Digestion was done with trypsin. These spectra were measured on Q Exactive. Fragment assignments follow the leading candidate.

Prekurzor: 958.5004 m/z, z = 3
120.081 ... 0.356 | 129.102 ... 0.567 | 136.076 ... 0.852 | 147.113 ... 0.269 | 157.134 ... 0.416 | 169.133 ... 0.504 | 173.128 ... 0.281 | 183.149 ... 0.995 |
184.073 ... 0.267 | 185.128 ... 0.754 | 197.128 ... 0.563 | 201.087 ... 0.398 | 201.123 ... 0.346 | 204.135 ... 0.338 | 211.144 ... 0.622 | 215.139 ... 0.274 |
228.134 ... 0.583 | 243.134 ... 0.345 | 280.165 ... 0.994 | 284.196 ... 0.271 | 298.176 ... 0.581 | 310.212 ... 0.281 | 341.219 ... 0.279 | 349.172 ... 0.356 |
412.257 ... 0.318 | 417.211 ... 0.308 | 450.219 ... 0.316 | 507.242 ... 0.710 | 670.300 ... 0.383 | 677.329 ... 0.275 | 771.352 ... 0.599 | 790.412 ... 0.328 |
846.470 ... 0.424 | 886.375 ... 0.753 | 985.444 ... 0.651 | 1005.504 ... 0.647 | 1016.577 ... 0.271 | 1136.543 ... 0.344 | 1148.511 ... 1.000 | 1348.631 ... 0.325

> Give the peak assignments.
147.11 = y1 +K, 349.17 = y3 +SD, 450.22 = y4 +T, 507.24 = y5 +G, 670.30 = y6 +Y, 771.35 = y7 +T, 886.38 = y8 +D, 985.44 = y9 +V, 1148.51 = y10 +Y, 1348.63 = y12 +SI, 185.13 = b2 +AL, 284.20 = b3 +V, 412.26 = b4 +Q, 846.47 = b8, 1016.58 = b10 +IG, 129.10 = y1-H2O, 1005.50 = y19-H2O²⁺, 157.13 = a2, 173.13 = LS-CO internal, 183.15 = PL-CO internal, 201.09 = AE internal, 201.12 = LS internal, 211.14 = PL internal, 228.13 = VQ internal, 280.17 = PLS-H2O internal, 298.18 = PLS internal, 341.22 = LVQ internal, 136.08 = imm(Y)

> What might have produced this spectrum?
ALVQLSYAIGVAEPLSIYVDTYGTSDK - very high

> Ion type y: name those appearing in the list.
y1, y3, y4, y5, y6, y7, y8, y9, y10 and y12.

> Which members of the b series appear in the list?
b2, b3, b4, b8 and b10.

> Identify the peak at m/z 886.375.
At m/z 886.375 the ion is y8, which denotes the last 8 residues (DTYGTSDK), charge 1+.

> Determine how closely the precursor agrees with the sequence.
The calculated value is m/z 958.4988, and the resulting error is +1.7 ppm.